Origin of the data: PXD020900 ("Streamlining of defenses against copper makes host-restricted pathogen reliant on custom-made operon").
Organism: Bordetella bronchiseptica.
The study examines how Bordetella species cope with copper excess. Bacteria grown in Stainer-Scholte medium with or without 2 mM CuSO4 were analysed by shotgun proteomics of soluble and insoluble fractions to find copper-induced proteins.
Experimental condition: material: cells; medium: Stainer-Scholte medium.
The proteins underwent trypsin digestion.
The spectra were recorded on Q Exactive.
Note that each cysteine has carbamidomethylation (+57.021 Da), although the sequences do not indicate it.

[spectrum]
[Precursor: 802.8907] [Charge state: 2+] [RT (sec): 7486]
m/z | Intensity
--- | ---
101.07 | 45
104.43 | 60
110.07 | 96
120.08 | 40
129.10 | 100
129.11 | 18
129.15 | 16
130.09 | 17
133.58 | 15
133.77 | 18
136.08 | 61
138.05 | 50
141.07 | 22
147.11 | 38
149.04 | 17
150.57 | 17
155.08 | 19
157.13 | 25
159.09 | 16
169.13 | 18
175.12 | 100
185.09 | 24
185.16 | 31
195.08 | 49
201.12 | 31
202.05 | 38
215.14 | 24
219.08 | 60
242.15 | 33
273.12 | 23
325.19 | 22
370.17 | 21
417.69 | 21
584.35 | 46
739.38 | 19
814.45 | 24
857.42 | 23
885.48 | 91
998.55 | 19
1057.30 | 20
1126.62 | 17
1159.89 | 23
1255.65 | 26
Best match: AM[+15.9949]MEQLATEPVVNR (0.98)
Modifications: oxidation on M2 | Theoretical neutral mass: 1603.7698 Da | Cleavages seen: 7 of 13 | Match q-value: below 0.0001 | From protein: DNA-directed RNA polymerase subunit beta' (rpoC, Q7WRD8) | Protein positions: 696-709 | Observed mass: 1603.767 Da | Stretches of unproven order: A1-M2, Q5-L6, T8-E9, P10-N13
Peak annotations:
101.07: Imm-Q
155.08: b2-CH4SO
175.12: y1
219.08: b2
584.35: y5
814.45: y7
885.48: y8
1126.62: y10
1255.65: y11